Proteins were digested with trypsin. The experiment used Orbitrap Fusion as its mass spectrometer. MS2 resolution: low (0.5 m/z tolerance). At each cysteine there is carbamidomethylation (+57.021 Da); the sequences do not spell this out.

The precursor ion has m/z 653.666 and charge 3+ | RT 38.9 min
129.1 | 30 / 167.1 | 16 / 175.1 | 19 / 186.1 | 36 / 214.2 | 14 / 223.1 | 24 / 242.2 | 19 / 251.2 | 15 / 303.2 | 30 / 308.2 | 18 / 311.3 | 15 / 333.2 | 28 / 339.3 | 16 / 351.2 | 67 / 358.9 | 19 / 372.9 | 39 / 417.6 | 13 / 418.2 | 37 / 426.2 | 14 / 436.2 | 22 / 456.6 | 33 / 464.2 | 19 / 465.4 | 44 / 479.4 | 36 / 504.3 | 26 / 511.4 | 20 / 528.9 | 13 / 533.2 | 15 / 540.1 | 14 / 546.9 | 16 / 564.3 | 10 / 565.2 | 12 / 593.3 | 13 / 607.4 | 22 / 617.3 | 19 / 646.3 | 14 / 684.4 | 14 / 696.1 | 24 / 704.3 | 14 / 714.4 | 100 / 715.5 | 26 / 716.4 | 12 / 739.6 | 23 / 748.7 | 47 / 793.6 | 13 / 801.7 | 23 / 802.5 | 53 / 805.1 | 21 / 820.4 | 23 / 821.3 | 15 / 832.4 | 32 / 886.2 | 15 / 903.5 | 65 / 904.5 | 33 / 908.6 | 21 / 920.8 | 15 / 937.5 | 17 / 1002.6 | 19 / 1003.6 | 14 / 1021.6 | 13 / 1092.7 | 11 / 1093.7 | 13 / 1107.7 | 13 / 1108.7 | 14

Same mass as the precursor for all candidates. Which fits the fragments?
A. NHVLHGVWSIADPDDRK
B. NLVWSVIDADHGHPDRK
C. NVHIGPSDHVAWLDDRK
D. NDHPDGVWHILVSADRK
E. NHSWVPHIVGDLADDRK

C, peptide NVHIGPSDHVAWLDDRK.

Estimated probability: 99%
Fragment matches:
351.2 → b3
903.5 → y7
748.7 → y13^2
418.2 → y3
186.1 → a2
479.4 → b9^2
904.5 → y7 isotope
832.4 → y6
303.2 → y2
129.1 → y1-H2O
333.2 → b3-H2O
504.3 → b5-NH3
820.4 → b8
805.1 → y14^2
1002.6 → y8
464.2 → b4
821.3 → b8 isotope
533.2 → y4
1003.6 → y8 isotope
214.2 → b2
646.3 → y5
528.9 → b10^2
564.3 → b11^2